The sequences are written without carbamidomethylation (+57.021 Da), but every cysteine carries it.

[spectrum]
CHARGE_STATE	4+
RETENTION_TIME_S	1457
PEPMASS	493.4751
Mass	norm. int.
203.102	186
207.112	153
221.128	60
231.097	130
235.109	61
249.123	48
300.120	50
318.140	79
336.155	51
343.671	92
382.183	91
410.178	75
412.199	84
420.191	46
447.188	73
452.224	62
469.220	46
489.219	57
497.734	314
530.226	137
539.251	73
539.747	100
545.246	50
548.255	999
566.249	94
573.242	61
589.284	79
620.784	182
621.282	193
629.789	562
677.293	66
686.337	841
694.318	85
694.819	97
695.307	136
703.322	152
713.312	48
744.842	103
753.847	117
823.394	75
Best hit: TESFTFYTGNHPHNYR - confident, 99%
Monoisotopic mass: 1969.8707 Da | Error: +0.3 ppm | Backbone bonds with an ion: 11 of 15 | Source protein: Uncharacterized protein (FEAC_24950, A0A0D8FU75) | Location: 178-193 | Protein's organism: Ferrimicrobium acidiphilum | Measured neutral mass: 1969.871 Da | Specificity: one end was not made by the enzyme | Residues the ladder does not order: T1-E2, S3-F4, N14-R16
Fragment annotation: a(2) 203.102, SF-CO internal 207.112, FT-CO internal 221.128, b(2) 231.097, SF internal 235.109, FT internal 249.123, b(3)-H2O 300.120, SFT internal 336.155, y(5) 2+ 343.671, TGNH internal 410.178, y(6) 2+ 412.199, y(10) 3+ 420.191, b(4)-H2O 447.188, y(3) 452.224, y(7) 2+ 469.220, prec-NH3 4+ 489.219, y(8) 2+ 497.734, y(9)-H2O 2+ 539.251, y(9)-NH3 2+ 539.747, y(9) 2+ 548.255, b(5) 566.249, y(4) 589.284, y(10)-H2O 2+ 620.784, y(10)-NH3 2+ 621.282, y(10) 2+ 629.789, y(5) 686.337, y(11)-H2O 2+ 694.318, y(11)-H2O 2+ isotope 694.819, b(6)-H2O 695.307, y(11) 2+ 703.322, b(6) 713.312, y(12)-H2O 2+ 744.842, y(12) 2+ 753.847, y(6) 823.394

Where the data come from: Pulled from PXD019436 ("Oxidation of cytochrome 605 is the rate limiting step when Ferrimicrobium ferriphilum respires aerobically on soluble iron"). Organism(s): Ferrimicrobium acidiphilum DSM 19497. The protease here was trypsin. Spectra from Orbitrap Fusion, fragmentation method HCD.